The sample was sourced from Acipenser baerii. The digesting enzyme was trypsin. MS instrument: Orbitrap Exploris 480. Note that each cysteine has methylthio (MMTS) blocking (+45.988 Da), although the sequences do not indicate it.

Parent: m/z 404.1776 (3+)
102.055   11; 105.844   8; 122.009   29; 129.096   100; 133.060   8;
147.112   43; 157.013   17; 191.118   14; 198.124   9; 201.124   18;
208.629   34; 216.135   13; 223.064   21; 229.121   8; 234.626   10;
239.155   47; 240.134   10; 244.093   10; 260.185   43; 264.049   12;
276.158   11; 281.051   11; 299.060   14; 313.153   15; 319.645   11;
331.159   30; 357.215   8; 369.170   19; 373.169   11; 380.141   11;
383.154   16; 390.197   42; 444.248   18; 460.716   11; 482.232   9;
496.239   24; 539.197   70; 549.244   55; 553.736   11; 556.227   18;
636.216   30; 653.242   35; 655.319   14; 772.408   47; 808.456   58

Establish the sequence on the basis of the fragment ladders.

The neutral mass of the precursor (m/z 404.1776, 3+) is 1209.511 Da.

y ladder, starting at 19.018 for water plus a proton, read from the C-terminus:
y1 147.112: +128.094 = K
y2 276.158: +129.046 = E
y3 390.197: +114.039 = N
y4 539.197: +149.000 = C(+45.99)
y5 653.242: +114.045 = N
MH+ - last y ion: 557.28 = residues left unassigned

b ladder as read from the N-terminus, with a proton (1.007) as the base:
b2 216.135: +215.128 = a gap that fits K + S (order open)
b3 331.159: +115.024 = D
b4 444.248: +113.089 = L/I

The complement of y 653.242 lies 114.04 from b 444.248: N

That gives {215.128}DLNNCNEK; these steps do not settle the rest. L stands for leucine or isoleucine, which have the same mass.

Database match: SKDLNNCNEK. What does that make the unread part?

SK accounts for the 215.128 gap (calc. 215.127).
Whole peptide: calculated 1209.512 Da, measured 1209.511.

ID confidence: very strong
Matched peaks:
y1 147.112
y2 276.158
y3 390.197
y4 539.197
y5 653.242
b2 216.135
b3 331.159
b4 444.248
y3-NH3 373.169
y5-NH3 636.216
y9-NH3++ 553.736
b2-H2O 198.124
b3-H2O 313.153
int. KDL 357.215
immonium E 102.055